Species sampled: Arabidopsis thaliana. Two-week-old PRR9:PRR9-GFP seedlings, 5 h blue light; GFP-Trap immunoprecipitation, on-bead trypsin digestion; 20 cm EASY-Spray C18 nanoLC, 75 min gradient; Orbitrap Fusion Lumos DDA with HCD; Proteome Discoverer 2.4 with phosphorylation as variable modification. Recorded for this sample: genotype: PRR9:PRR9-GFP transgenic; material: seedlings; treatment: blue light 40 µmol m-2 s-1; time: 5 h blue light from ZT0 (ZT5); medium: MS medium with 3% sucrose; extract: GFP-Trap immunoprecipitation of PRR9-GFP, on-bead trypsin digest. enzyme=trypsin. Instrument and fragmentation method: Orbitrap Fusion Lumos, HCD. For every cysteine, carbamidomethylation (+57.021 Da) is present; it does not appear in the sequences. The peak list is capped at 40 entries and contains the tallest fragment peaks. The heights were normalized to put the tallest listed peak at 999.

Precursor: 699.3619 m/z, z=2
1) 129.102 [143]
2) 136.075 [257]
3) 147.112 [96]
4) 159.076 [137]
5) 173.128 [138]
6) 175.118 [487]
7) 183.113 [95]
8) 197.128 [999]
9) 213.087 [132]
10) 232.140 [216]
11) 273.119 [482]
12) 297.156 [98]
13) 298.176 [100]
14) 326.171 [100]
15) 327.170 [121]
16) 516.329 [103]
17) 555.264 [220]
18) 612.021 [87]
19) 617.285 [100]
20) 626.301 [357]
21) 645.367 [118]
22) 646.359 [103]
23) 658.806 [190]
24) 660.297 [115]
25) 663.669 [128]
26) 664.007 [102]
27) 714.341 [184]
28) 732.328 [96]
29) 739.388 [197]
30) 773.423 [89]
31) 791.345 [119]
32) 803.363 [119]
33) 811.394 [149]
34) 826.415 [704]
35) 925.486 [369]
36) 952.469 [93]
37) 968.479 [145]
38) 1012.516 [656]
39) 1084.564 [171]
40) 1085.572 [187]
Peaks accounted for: {"y1": 175.118, "y2": 232.140, "y5": 555.264, "y6": 626.301, "y7": 739.388, "y8": 826.415, "y9": 925.486, "y10": 1012.516, "b2": 159.076, "b3": 273.119}
Match: TGNLSVSLAGHEGR, secure, 99%
Share of listed intensity explained: 45%
Precursor neutral mass: 1396.709 Da